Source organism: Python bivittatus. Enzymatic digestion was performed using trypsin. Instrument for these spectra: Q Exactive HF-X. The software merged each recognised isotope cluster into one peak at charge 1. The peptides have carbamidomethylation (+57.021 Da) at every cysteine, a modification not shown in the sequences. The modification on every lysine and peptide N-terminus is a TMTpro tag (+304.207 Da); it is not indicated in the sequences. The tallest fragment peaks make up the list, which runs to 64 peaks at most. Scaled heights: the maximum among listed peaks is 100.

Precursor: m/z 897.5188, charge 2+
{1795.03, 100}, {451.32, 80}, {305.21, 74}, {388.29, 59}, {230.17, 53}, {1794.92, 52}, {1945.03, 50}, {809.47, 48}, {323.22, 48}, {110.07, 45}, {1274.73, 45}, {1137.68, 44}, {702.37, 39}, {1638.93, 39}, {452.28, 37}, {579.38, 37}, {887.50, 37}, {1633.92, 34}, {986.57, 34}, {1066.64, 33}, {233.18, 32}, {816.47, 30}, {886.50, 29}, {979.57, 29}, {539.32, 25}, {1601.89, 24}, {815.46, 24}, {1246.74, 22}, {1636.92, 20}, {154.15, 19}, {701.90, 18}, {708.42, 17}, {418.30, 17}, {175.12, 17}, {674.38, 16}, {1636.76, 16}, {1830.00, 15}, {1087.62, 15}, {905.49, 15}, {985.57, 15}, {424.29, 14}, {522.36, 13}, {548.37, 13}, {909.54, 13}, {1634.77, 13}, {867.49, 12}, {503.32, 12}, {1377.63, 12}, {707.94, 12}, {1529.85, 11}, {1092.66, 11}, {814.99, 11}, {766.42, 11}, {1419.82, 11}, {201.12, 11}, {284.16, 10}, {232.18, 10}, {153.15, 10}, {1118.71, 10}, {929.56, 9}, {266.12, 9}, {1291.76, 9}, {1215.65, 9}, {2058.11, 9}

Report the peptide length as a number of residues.
A total of 11 residues.

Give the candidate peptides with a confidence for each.
FSYLAVTEGAK
ID confidence: 99%
Could also be: none close

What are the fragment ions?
{"y1": 451.32, "whole tag": 305.21, "y5": 809.47, "b3": 702.37, "b1": 452.28, "y3": 579.38, "b5": 886.50, "y7": 979.57, "b2": 539.32, "b4": 815.46, "y4": 708.42, "a3": 674.38, "b6": 985.57, "a1": 424.29, "y2": 522.36, "y8": 1092.66, "b8": 1215.65}

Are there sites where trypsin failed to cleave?
No, none.

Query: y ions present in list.
y1, y2, y3, y4, y5, y7 and y8.

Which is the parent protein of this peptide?
Tyrosine-protein phosphatase non-receptor type (PTPN1, A0A9F2N6A2), residues 257 to 267.